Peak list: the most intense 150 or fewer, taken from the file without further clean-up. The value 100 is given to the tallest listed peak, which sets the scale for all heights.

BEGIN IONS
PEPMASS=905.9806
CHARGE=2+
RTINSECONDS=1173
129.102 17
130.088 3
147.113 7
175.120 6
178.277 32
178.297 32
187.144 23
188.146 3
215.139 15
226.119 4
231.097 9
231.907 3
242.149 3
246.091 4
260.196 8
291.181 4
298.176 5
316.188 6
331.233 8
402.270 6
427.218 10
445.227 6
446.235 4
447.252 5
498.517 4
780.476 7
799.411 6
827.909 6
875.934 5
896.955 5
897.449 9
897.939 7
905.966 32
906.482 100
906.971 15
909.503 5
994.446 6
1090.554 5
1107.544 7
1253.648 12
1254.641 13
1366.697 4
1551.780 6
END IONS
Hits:
1. TLTEITDQEHQIAALK (confidence 99%)
Chemical formula: C78H131N21O28
Precursor error: -0.3 ppm
Share of listed intensity explained: 35%
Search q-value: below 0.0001
Species: Mus musculus
Measured neutral mass: 1809.947 Da
Order taken from the database: T1-L2, T6-Q8, H10-I12
Ion assignments:
y1	147.11
y2	260.20
y3	331.23
y4	402.27
y7	780.48
y8	909.50
y11	1253.65
b2	215.14
b3	316.19
b4	445.23
b14	1551.78
y1-18	129.10
y1-17	130.09
b3-18	298.18
b4-18	427.22
a2	187.14
parent-17^2+	897.45
a2 13C	188.15
y11 13C	1254.64

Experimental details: Sample from Mus musculus. The peptides come from proteins digested with trypsin. Which instrument and fragmentation? LTQ Orbitrap Elite and HCD.